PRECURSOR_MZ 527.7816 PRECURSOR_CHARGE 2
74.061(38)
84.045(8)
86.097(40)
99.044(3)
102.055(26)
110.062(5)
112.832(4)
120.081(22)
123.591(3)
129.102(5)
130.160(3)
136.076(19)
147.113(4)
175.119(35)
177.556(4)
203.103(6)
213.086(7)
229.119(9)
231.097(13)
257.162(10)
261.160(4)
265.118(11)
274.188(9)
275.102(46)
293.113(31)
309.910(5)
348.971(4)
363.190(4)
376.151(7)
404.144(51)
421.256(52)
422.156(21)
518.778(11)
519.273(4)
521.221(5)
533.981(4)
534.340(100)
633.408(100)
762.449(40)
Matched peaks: y1 +R at 175.119, y2 +V at 274.188, y3 +F at 421.256, y4 +I at 534.340, y5 +V at 633.408, y6 +E at 762.449, b2 +(fo)-YT at 293.113, b3 +E at 422.156, b4 +V at 521.221, y2-NH3 at 257.162, b2-H2O at 275.102, b3-H2O at 404.144, a2 at 265.118, p-H2O++ at 518.778, p-NH3++ at 519.273, internal TE-CO at 203.103, internal TE-H2O at 213.086, internal EV at 229.119, internal TE at 231.097, internal IF at 261.160, imm. T at 74.061, imm. E-H2O at 84.045, imm. L/I at 86.097, imm. E at 102.055, imm. F at 120.081, imm. Y at 136.076
Sequence: (fo)-YTEVIFVR - 0.45; else (fo)-YTEVLFVR - 0.45
Mass alone cannot separate the I and L versions.

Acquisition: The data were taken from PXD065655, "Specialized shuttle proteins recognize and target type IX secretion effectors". Biological source: Flavobacterium johnsoniae. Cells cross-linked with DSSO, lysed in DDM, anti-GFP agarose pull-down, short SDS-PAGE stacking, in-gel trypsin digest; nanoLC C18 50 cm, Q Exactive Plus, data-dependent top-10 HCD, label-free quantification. Sample conditions: strain: CJ1827 (streptomycin-resistant derivative of ATCC 17061); material: cell lysate; medium: Casitone Yeast Extract (CYE); extract: anti-GFP co-immunoprecipitation after DSSO cross-linking. The digest was prepared with trypsin. Spectra were acquired on Q Exactive Plus. Where isotope peaks gave a fragment's charge, it was converted to its singly charged m/z.